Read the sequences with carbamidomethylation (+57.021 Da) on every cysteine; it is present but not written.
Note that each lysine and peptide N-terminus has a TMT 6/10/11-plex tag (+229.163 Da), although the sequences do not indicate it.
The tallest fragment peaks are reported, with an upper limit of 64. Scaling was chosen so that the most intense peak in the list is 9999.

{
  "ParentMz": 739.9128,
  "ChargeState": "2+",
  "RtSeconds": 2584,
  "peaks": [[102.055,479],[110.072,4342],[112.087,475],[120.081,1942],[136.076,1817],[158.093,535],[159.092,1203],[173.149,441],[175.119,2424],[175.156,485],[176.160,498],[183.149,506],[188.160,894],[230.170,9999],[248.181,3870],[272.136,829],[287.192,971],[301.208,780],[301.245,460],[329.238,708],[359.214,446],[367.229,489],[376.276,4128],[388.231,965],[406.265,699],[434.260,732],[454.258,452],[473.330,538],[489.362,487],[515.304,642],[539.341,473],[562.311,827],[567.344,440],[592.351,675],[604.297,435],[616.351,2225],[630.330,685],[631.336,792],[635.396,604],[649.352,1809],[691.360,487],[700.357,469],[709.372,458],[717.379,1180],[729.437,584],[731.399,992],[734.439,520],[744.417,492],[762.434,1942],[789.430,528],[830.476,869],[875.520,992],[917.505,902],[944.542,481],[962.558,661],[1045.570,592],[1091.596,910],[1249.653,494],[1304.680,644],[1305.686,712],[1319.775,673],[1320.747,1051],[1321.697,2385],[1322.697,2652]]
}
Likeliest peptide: GFQSLLSEVNR
Match probability: 0.99
Calculated monoisotopic mass: 1477.8092 Da
From protein: Serpin B8 (SERPINB8, P50452)
Protein positions: 69-79
Residues the ladder does not order: V9-N10
Fragment annotation: 175.12 y1 | 388.23 y3 | 604.30 y5 | 717.38 y6 | 830.48 y7 | 917.51 y8 | 1045.57 y9 | 287.19 b1 | 434.26 b2 | 562.31 b3 | 649.35 b4 | 762.43 b5 | 875.52 b6 | 962.56 b7 | 1091.60 b8 | 158.09 y1-17 | 272.14 y2-17 | 700.36 y6-17 | 631.34 b4-18 | 744.42 b5-18 | 944.54 b7-18 | 406.27 a2 | 734.44 a5 | 731.40 parent-17(2+) | 102.06 E immonium | 112.09 R-17 immonium | 120.08 F immonium | 230.17 tag ion

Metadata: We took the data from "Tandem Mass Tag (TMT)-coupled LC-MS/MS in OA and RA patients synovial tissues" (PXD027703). The sample material stems from Homo sapiens. Conditions of this sample: run type: fraction series; material: synovial tissue; mixed groups: rheumatoid arthritis pools and osteoarthritis pools; extract: high pH reversed-phase peptide fraction. Enzyme used for proteolysis: trypsin. The mass spectrometer used was Q Exactive, with HCD as the fragmentation method.